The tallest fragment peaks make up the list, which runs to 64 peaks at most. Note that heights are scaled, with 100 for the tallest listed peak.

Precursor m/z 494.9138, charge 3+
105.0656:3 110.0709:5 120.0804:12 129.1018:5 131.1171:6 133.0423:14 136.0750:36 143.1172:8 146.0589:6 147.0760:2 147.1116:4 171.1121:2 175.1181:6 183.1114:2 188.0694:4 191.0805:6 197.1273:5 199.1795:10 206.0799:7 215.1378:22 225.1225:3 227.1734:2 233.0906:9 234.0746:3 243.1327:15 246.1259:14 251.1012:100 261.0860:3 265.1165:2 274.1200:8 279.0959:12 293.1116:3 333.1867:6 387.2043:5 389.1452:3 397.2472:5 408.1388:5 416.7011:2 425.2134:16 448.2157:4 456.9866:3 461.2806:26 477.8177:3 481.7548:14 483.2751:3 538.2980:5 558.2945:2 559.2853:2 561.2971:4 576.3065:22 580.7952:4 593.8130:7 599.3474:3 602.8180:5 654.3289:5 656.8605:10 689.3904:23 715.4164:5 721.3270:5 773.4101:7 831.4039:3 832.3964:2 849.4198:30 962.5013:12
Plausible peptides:
1. DYELLC[Carbamidomethyl]LDGTRK 99%
Formula: C63H103N17O22S; Error: +0.8 ppm; Matched intensity: 74%; Cleavages seen: 8 of 11; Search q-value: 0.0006; Protein match: Serotransferrin (TF, P02787); Protein positions: 577-588; Residues the ladder does not order: D1-Y2, G9-R11
Explained peaks:
147.1116	y1
461.2806	y4
576.3065	y5
689.3904	y6
849.4198	y7
425.2134	y7^2+
962.5013	y8
481.7548	y8^2+
538.2980	y9^2+
602.8180	y10^2+
279.0959	b2
408.1388	b3
129.1018	y1-H2O
558.2945	y5-H2O
559.2853	y5-NH3
831.4039	y7-H2O
832.3964	y7-NH3
416.7011	y7-NH3^2+
593.8130	y10-H2O^2+
261.0860	b2-H2O
251.1012	a2
199.1795	LL-CO internal
215.1378	EL-CO internal
225.1225	EL-H2O internal
227.1734	LL internal
243.1327	EL internal
246.1259	LC[Carbamidomethyl]-CO internal
265.1165	YE-CO internal
274.1200	LC[Carbamidomethyl] internal
293.1116	YE internal
387.2043	LLC[Carbamidomethyl] internal
389.1452	C[Carbamidomethyl]LD internal
133.0423	immonium C(cam)
136.0750	immonium Y

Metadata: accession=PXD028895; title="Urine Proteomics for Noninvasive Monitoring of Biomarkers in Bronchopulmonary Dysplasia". Sample from Homo sapiens. 50 µL urine processed by MStern Blotting (PVDF membrane-based 96-well digestion); LC-MS/MS on Q Exactive with data-dependent acquisition. Recorded for this sample: material: urine; time: within 72 hours of birth; extract: MStern Blotting tryptic digest. Enzyme used for proteolysis: trypsin. Recorded with HCD fragmentation (instrument: Q Exactive).